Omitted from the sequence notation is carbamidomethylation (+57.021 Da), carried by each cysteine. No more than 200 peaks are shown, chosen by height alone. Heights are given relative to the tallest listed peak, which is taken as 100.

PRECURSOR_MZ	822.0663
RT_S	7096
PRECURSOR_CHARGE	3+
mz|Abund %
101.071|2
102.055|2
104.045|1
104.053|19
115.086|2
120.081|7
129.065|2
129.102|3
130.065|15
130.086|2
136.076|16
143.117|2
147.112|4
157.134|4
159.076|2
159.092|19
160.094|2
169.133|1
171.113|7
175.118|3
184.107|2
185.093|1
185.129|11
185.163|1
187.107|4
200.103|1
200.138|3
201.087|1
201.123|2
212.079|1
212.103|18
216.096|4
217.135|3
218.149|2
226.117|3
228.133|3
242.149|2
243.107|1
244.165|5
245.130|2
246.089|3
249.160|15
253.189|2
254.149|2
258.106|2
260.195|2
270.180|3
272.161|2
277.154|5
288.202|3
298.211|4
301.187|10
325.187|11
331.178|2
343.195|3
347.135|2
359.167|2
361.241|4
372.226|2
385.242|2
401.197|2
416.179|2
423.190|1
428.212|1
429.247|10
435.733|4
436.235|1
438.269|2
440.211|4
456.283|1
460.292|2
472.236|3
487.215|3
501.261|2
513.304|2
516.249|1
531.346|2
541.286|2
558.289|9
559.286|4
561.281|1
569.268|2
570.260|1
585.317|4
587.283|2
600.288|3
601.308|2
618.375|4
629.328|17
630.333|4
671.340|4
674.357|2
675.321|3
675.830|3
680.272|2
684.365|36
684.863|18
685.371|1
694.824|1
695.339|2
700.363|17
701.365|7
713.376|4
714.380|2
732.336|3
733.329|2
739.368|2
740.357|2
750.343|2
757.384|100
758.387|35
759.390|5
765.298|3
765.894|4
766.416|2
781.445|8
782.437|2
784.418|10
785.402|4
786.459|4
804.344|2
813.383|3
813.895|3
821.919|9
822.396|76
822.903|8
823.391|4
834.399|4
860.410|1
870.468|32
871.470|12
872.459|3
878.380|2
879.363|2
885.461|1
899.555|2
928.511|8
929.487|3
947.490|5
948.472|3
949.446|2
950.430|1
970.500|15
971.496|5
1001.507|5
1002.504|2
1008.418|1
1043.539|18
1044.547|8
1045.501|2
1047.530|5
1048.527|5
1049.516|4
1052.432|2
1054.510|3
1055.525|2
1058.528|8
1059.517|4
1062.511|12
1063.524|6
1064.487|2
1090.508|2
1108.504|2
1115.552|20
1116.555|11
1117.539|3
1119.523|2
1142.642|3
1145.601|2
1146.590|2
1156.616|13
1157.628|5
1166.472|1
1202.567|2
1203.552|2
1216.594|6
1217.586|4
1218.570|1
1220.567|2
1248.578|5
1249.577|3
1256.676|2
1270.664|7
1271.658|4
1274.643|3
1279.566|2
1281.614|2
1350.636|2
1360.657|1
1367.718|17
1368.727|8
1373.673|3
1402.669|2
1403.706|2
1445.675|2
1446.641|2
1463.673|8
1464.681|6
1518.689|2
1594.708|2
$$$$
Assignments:
ion	m/z
immonium Q	101.071
immonium E	102.055
immonium M	104.053
int. GA	129.065
y1-H2O	129.102
y1-NH3	130.086
immonium Y	136.076
int. IG-CO	143.117
y1	147.112
a2	157.134
int. SA	159.076
immonium W	159.092
immonium W 13C	160.094
int. IG	171.113
b2	185.129
int. QA	200.103
int. AE	201.087
int. IS	201.123
int. TGG	216.096
int. MI-CO	217.135
int. AGP	226.117
int. IGA	242.149
y2	244.165
int. MI	245.130
int. GGM	246.089
int. AIS-H2O	254.149
int. EQ	258.106
int. AIS	272.161
b3	298.211
y3	301.187
int. AISA	343.195
int. TGGM	347.135
y4	372.226
b4	385.242
int. SAEQ	416.179
y5	429.247
y10 2+	435.733
y10 2+ 13C	436.235
b5-H2O	438.269
b5	456.283
y11 2+	501.261
y6	558.289
b6	585.317
y14-NH3 2+	600.288
y7	629.328
y7 13C	630.333
y8	700.363
y8 13C	701.365
b7	713.376
b7 13C	714.380
y9-H2O	739.368
y9-NH3	740.357
y16-H2O 2+	750.343
y9	757.384
y9 13C	758.387
y9 13C2	759.390
b8-H2O	766.416
b8	784.418
y10	870.468
y10 13C	871.470
b9-H2O	929.487
b9	947.490
y11	1001.507
y11 13C	1002.504
b10-NH3	1045.501
y12	1058.528
b10	1062.511
y13	1115.552
y13 13C	1116.555
y14	1216.594
b11	1248.578
b11 13C	1249.577
y15	1402.669
b14-H2O	1445.675
b14-NH3	1446.641
b14	1463.673
b14 13C	1464.681
b15	1594.708
Plausible peptides:
1. IAISAEQAYDWTGGMIGAAEGAGPK	99%
PTMs: none; Chemical formula: C108H166N28O36S; Matched intensity: 49%; Cleavages seen: 23 of 24; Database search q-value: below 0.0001; Residues whose order the peaks leave open: I1-A2
Likely also present: LYPNIDFYSGITLK (2+), giving y2 260.195, b2 277.154, y3 361.241, y5 531.346, y7 781.445, y8 928.511, y9 1043.539, y10 1156.616, y11 1270.664, y12 1367.718

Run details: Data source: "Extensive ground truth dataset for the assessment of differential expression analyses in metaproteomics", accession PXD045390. For digestion, trypsin was used. MS2 spectra: HCD, acquired on Orbitrap Exploris 480.